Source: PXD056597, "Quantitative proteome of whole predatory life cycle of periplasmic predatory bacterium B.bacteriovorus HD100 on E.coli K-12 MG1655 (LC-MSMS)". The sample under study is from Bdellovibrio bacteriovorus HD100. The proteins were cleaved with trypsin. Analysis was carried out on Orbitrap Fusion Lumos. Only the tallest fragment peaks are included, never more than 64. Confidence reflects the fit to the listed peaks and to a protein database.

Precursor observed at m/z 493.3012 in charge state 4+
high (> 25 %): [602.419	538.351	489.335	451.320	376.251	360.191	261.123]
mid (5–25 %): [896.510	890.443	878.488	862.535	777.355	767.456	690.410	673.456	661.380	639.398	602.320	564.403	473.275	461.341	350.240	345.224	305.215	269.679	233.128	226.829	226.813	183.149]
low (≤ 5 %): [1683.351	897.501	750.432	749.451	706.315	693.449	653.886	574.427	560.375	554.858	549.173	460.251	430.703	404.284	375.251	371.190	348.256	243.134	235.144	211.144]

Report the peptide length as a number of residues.
12 residues in total.

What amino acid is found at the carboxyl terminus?
It is lysine (K).

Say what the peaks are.
y(1) at 451.320 | y(2) at 538.351 | y(2) 2+ at 269.679 | y(3) at 639.398 | y(4) at 767.456 | b(1) at 376.251 | b(2) at 489.335 | b(3) at 602.419 | b(5) at 862.535 | y(4)-H2O at 749.451 | y(4)-NH3 at 750.432 | y(5)-H2O at 878.488 | a(1) at 348.256 | a(2) at 461.341 | a(3) at 574.427 | internal-IP-CO at 183.149 | internal-IP at 211.144 | internal-PY-CO at 233.128 | internal-IE at 243.134 | internal-PY at 261.123 | internal-PYV at 360.191 | internal-IEQ at 371.190 | internal-IPYV at 473.275 | internal-PYVIE at 602.320 | intact tag at 305.215

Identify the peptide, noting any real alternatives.
[+304.2071]-ALIPYVIEQTSK[+304.2071], probability 0.99

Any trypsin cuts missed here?
It has none.